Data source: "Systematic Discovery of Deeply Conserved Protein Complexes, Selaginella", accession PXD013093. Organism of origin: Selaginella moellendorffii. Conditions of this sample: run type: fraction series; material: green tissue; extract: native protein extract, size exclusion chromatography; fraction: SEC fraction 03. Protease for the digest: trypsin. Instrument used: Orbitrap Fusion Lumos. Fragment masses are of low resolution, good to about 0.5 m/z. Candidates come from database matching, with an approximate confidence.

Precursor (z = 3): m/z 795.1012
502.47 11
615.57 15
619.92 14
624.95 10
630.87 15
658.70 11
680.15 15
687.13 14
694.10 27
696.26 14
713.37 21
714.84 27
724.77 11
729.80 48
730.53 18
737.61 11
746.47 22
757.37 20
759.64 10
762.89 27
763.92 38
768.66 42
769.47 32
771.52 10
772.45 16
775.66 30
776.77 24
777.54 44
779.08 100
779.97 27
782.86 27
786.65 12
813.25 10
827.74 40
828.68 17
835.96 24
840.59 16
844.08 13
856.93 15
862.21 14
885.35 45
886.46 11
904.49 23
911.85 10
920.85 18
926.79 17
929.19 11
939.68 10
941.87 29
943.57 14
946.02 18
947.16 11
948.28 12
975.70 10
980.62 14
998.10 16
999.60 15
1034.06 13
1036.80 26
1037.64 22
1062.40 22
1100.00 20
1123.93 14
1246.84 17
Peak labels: 502.47: y4; 615.57: y5; 827.74: y7; 926.79: y8; 1036.80: y19²⁺; 694.10: b13²⁺; 729.80: b14²⁺; 779.08: b15²⁺; 885.35: b17²⁺; 941.87: b18²⁺; 828.68: y7 13C
Rank 1: VLVPVADGTEEM[Oxidation]EAVIVIDVLR, 0.90
PTMs: oxidation on M12
Formula: C105H179N25O35S
Monoisotopic mass: 2382.2716 Da
Cleavages seen: 6 of 21
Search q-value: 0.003
Measured neutral mass: 2382.282 Da